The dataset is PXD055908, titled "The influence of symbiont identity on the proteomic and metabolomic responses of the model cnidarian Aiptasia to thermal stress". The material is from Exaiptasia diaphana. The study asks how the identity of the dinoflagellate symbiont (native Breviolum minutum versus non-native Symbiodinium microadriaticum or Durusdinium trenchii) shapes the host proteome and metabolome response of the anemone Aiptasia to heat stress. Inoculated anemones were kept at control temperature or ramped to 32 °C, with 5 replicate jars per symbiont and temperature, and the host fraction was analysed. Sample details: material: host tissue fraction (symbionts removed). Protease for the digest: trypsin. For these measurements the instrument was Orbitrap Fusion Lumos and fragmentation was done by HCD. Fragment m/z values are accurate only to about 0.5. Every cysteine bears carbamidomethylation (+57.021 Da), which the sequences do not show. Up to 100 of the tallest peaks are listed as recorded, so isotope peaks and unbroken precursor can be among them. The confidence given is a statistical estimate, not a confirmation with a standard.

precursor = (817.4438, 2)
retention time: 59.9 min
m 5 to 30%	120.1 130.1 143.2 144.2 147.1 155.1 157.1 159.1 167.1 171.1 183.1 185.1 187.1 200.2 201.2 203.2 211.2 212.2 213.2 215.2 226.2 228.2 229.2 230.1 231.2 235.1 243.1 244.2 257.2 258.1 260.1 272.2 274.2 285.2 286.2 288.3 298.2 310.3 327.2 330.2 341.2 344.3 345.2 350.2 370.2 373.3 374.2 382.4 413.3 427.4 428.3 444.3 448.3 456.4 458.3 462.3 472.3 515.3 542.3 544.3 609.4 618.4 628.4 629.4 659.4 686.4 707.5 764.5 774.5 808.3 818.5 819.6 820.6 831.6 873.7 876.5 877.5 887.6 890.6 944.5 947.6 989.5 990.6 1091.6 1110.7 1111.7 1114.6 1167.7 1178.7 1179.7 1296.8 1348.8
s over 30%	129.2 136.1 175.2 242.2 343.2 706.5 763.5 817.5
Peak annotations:
  147.1 y1
  260.1 y2
  448.3 y4
  618.4 y6
  831.6 y8
  944.5 y9
  1091.6 y10
  1178.7 y11
  229.2 b2
  343.2 b3
  129.2 y1-H2O
  242.2 y2-H2O
  330.2 y3-NH3
  211.2 b2-H2O
  201.2 a2
  428.3 a4
  515.3 a5
  808.3 p-H2O++
  1179.7 y11 isotope
Match: LDNLSM(ox)INVGLTSLK
Match confidence: probable, 90%
Chemical formula: C70H124N18O24S
Theoretical neutral mass: 1632.8757 Da
Error: -1.6 ppm
Share of listed intensity explained: 21%
Bonds covered: 10 of 14
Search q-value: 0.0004
Protein: Acidic leucine-rich nuclear phosphoprotein 32 family member A (A0A913Y9R4)
Location: 40-54
Neutral mass: 1632.873 Da